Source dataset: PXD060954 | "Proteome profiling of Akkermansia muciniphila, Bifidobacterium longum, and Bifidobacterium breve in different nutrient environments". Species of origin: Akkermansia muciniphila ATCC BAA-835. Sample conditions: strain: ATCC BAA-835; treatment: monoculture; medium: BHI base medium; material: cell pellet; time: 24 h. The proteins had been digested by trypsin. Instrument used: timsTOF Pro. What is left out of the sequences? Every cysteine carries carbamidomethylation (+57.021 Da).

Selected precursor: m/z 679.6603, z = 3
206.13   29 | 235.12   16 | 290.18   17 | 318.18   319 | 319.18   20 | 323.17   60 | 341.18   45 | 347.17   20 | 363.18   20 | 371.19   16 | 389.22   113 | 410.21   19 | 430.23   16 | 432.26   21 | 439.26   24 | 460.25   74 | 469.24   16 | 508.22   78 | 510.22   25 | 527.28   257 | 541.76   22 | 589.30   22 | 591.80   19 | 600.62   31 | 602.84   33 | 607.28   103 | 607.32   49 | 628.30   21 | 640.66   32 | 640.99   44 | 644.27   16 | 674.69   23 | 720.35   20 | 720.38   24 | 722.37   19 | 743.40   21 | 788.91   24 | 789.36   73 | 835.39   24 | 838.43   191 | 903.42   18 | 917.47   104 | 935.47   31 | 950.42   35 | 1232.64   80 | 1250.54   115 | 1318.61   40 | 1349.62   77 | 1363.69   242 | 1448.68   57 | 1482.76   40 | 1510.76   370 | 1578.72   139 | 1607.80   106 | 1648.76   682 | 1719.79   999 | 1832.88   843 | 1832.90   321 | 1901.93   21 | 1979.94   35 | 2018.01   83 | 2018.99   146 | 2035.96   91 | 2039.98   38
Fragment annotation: 508.22 y5, 607.28 y6 +V, 720.38 y7 +L, 835.39 y8 +D, 950.42 y9 +D, 1250.54 y11 +HY, 1349.62 y12 +V, 1448.68 y13 +V, 789.36 y14(2+) +E, 1648.76 y15 +A, 1719.79 y16 +A, 1832.88 y17 +I, 1979.94 y18 +F, 318.18 b3 +GFI, 389.22 b4 +A, 460.25 b5 +A, 589.30 b6 +E, 290.18 a3, 432.26 a5, 371.19 int AAEV
Call: GFIAAEVVHYDDLVSCGGK
Probability correct: 99%
Modified residues: only the fixed ones | Chemical formula: C90H137N23O29S | Theoretical neutral mass: 2035.9673 Da | Precursor error: -4.0 ppm | Share of listed intensity explained: 55% | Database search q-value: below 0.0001 | Organism: Akkermansia muciniphila | Order taken from the database: H9-Y10, S15-K19